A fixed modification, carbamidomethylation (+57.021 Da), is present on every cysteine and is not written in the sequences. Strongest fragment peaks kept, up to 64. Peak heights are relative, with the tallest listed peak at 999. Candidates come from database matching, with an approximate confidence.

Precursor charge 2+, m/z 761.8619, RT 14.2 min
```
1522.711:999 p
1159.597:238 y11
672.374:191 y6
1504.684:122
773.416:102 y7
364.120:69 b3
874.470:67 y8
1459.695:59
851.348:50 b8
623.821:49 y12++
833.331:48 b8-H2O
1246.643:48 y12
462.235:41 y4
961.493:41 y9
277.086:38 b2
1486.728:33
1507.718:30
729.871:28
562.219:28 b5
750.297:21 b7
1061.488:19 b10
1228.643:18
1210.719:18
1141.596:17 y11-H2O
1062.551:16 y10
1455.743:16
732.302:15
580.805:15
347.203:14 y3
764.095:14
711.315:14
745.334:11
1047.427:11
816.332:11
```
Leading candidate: M[+15.9949]ESPTSTTPLN[+0.9840]ATR
P(correct): 98%
Could also be: none
Modifications: oxidation on M1 and deamidation on N11; Elemental formula: C61H103N17O26S; Precursor mass error: +7.3 ppm; Intensity explained: 83%; Backbone bonds with an ion: 9 of 13; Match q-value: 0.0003

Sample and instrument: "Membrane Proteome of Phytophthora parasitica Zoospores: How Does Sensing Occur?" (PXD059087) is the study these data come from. The sample was taken from Phytophthora nicotianae. Recorded for this sample: material: zoospore flagella membrane fraction; time: zoospore stage; medium: V8 liquid medium, then 2% water agar for 7 days, zoospores released in water; extract: membrane-enriched (Mem-PER), SDS-PAGE gel band in-gel tryptic digest. Digestion of the proteins employed trypsin. MS instrument: timsTOF Pro.